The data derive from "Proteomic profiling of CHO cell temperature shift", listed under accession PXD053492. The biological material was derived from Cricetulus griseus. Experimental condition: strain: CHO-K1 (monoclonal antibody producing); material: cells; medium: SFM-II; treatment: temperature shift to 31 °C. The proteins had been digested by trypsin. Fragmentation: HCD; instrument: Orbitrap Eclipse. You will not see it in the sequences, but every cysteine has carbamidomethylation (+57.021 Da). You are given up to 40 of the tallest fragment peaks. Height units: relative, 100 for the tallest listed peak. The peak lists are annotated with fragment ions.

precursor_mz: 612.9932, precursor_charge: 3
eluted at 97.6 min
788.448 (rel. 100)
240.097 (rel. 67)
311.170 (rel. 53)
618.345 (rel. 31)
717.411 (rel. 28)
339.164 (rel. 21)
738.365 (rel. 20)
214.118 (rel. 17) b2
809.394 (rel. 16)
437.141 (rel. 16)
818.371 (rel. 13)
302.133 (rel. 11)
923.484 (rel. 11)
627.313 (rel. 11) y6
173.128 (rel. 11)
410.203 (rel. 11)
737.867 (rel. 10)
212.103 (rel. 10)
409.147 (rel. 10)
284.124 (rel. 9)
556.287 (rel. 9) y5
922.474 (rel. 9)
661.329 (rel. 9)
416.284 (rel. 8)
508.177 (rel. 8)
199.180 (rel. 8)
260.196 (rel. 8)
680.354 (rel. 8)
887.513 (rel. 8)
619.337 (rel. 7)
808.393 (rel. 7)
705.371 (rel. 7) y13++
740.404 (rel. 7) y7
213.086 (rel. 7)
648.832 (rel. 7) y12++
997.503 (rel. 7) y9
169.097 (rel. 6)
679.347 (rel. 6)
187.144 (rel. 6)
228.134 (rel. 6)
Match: VNLTLADLEQLAGSHQK
Confidence in the match: 90%
Other candidates: none found
Modified residues: none; Elemental formula: C79H133N23O27; Monoisotopic mass: 1835.9741 Da; Explained intensity: 10%; Residues whose order the peaks leave open: V1-N2, L3-T4, A6-L8, E9-Q10, G13-K17